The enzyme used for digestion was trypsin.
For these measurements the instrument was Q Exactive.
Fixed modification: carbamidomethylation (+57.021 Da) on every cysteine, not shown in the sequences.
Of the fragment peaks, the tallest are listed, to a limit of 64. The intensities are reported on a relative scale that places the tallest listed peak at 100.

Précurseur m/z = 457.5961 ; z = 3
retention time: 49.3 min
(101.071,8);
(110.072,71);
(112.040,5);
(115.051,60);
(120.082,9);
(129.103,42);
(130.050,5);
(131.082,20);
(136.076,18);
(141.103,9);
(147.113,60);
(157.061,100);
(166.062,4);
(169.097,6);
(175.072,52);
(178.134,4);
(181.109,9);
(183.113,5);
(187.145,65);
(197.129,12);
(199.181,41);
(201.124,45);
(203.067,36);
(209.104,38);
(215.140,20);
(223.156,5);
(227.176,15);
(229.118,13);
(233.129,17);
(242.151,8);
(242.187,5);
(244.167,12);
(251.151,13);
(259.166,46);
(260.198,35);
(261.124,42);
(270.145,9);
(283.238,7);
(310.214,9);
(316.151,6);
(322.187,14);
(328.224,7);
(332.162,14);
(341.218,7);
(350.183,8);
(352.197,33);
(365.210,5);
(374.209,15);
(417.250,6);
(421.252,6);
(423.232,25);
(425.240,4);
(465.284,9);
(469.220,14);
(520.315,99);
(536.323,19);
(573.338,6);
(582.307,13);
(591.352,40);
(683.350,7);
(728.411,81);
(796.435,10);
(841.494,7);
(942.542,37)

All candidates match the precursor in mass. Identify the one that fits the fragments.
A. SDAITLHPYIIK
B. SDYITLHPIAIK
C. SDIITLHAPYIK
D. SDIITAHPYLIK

C, that is, SDIITLHAPYIK. Matched b and y ions by option: 4 for A, 3 for B, 10 for C and 8 for D.

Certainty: 99%
Fragment ions: imm. H = 110.072, y1-H2O = 129.103, imm. Y = 136.076, y1 = 147.113, a2 = 175.072, b2 = 203.067, y2-H2O = 242.187, y2 = 260.198, int(IIT-H2O) = 310.214, b3 = 316.151, int(LHA) = 322.187, int(IIT) = 328.224, int(APY) = 332.162, int(TLH) = 352.197, int(PYI) = 374.209, y7^2 = 421.252, int(ITLH) = 465.284, int(HAPY) = 469.220, y4 = 520.315, y5 = 591.352, y6 = 728.411, y7 = 841.494, y8 = 942.542